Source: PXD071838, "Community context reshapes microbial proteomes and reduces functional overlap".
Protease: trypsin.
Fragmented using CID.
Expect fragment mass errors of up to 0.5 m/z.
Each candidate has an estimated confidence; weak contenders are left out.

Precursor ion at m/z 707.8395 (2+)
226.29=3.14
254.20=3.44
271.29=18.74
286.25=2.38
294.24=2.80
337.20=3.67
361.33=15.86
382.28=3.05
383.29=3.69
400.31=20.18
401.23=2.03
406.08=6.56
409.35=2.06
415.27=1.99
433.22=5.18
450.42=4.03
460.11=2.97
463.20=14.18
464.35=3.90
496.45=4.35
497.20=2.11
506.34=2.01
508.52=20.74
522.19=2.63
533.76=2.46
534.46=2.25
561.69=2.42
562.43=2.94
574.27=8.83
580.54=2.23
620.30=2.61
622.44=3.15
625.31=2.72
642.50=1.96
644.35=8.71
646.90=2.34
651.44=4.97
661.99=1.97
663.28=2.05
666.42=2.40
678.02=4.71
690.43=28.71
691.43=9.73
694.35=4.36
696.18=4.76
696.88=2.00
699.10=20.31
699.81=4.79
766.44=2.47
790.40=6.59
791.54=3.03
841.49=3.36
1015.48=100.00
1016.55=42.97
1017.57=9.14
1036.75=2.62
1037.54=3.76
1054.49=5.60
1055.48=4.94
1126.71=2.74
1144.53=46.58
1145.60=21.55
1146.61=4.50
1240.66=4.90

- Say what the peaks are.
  {"254.20": "b3-NH3", "271.29": "b3", "361.33": "y2", "382.28": "b4-H2O", "383.29": "b4-NH3", "400.31": "b4", "401.23": "b4 M+1", "497.20": "b5", "508.52": "y8²⁺", "574.27": "y4", "622.44": "y10²⁺", "625.31": "b6", "694.35": "b7-H2O", "699.10": "precursor-H2O²⁺", "790.40": "y6", "791.54": "y6 M+1", "841.49": "b8", "1015.48": "y8", "1016.55": "y8 M+1", "1037.54": "b10-NH3", "1054.49": "b10", "1144.53": "y9", "1145.60": "y9 M+1", "1240.66": "b11"}

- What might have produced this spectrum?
  NGVEPQSENVWR - 0.99

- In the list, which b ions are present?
  b3, b4, b5, b6, b8, b10 and b11.

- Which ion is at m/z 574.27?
  m/z 574.27 is y4: the last 4 residues (NVWR), charge 1+.

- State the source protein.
  Elongation factor G (fusA, A0A1M5ZRX4, Butyrivibrio fibrisolvens), residues 123 to 134.